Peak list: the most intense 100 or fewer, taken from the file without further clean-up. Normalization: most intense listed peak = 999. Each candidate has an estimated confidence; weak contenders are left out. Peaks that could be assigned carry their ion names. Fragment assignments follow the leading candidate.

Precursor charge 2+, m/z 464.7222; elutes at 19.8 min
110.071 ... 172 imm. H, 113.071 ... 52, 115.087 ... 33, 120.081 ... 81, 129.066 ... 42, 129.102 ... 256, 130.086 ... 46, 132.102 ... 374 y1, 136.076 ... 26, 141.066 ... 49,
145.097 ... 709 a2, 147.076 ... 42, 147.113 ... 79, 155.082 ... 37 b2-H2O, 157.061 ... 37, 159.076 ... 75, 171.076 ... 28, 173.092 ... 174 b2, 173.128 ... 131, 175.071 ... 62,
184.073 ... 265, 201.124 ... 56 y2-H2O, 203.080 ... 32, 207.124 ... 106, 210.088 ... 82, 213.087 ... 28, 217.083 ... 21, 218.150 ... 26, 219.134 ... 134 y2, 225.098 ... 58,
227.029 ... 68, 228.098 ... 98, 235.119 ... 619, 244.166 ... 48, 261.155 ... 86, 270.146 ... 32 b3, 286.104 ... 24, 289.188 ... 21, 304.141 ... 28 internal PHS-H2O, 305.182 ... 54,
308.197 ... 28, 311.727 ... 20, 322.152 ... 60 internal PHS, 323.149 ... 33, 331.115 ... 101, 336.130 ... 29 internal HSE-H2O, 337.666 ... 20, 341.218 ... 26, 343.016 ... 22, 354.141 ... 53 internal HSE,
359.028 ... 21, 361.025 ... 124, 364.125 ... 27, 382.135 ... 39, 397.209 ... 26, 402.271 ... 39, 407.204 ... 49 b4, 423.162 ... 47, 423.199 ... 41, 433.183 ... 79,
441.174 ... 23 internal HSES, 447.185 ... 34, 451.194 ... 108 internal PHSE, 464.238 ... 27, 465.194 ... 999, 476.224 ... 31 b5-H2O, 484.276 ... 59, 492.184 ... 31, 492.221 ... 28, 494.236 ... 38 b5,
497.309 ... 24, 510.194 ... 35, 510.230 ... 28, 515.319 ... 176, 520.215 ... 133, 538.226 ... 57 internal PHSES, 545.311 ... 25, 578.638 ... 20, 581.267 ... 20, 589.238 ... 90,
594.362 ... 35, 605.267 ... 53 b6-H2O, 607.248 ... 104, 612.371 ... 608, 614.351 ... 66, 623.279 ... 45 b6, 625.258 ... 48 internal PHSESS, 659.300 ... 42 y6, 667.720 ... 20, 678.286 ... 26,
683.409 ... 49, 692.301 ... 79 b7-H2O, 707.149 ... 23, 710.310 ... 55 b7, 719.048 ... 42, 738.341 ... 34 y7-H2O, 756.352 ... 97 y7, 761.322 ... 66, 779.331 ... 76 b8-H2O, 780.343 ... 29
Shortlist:
1. TAPHSESSL (99%)
PTMs: none | Monoisotopic mass: 927.4298 Da | Precursor mass error: +0.1 ppm | Matched intensity: 30% | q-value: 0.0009 | Protein: Transmembrane protein 108 (TMEM108, Q6UXF1) | Protein positions: 105-113 | Species: Homo sapiens | Neutral mass: 927.430 Da

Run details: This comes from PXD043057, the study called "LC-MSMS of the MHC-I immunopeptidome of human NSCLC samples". Species of origin: Homo sapiens. Recorded for this sample: material: lung tumor tissue; clinical group: non-small cell lung carcinoma; extract: MHC class I immunoprecipitation (W6/32), eluted peptides. The peptides went into the measurement without being digested by a protease. Instrument of acquisition: orbitrap.